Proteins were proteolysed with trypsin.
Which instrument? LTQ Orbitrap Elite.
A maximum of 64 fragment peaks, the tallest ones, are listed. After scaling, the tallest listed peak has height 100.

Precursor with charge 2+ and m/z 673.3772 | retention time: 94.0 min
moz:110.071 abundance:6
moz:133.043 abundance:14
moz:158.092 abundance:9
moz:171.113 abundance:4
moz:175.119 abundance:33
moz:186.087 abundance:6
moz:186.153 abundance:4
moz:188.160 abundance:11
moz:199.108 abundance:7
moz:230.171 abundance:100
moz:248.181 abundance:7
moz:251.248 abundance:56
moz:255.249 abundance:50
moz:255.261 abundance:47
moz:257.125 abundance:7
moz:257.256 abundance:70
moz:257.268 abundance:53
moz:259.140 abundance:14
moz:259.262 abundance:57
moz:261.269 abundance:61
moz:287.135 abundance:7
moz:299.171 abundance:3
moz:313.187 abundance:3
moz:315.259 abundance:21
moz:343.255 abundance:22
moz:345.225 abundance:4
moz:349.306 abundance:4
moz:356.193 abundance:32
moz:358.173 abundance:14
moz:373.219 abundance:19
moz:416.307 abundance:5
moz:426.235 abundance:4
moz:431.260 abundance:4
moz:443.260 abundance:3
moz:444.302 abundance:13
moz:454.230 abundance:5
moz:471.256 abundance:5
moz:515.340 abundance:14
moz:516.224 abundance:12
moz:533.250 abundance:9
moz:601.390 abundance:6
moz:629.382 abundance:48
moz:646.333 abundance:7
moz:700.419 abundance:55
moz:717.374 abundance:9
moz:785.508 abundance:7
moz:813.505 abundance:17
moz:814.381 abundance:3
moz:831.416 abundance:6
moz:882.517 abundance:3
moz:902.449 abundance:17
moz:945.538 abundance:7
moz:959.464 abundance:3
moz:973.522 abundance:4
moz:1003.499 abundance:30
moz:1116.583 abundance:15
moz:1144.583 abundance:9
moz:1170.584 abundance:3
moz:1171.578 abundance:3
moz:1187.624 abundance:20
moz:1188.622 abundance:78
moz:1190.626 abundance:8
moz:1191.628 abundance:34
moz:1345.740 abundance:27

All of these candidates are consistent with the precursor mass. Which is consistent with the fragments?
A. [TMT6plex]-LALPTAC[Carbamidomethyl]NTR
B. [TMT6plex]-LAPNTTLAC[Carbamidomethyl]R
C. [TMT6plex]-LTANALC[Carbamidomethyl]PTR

C

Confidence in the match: 99%
Labelled peaks: y1 = 175.119, y3 = 373.219, y4 = 533.250, y5 = 646.333, y6 = 717.374, y7 = 831.416, y8 = 902.449, y9 = 1003.499, b1 = 343.255, b2 = 444.302, b3 = 515.340, b4 = 629.382, b5 = 700.419, b6 = 813.505, y1-NH3 = 158.092, y2-NH3 = 259.140, y3-NH3 = 356.193, y4-NH3 = 516.224, y7-NH3 = 814.381, a1 = 315.259, a2 = 416.307, a4 = 601.390, a6 = 785.508, prec = 1345.740, internal-ANA = 257.125, internal-TAN = 287.135, internal-NAL = 299.171, internal-TANA = 358.173, immonium C(cam) = 133.043, intact tag = 230.171